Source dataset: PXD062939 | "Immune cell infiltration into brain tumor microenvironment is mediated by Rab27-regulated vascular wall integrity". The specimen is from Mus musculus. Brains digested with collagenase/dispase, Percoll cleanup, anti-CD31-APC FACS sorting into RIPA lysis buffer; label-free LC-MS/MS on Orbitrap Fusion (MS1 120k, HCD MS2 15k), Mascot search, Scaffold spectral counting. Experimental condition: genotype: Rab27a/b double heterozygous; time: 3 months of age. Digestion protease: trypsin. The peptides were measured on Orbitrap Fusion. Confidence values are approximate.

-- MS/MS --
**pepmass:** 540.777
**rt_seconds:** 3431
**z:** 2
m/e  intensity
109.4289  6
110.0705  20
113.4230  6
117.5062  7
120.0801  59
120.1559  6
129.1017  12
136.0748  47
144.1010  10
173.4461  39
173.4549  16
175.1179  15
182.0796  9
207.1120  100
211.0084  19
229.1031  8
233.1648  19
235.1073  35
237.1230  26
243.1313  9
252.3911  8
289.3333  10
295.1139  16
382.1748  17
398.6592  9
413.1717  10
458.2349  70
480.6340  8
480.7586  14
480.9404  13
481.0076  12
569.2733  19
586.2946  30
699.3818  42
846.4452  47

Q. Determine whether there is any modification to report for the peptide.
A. The answer is no.

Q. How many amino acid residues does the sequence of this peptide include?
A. Residues: 9.

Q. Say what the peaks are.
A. 120.08 [imm F] | 175.12 [y1] | 207.11 [a2] | 235.11 [b2] | 382.17 [b3] | 458.23 [y4] | 569.27 [y5-NH3] | 586.29 [y5] | 699.38 [y6] | 846.45 [y7]

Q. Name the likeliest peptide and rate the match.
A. SFFLQPGER
Match confidence: 0.99

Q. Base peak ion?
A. m/z 207.1120 = a2; the first 2 residues (SF), charge 1+, minus CO.

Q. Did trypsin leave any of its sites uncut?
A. Missed cleavages: none.

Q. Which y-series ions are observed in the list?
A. y1, y4, y5, y6 and y7.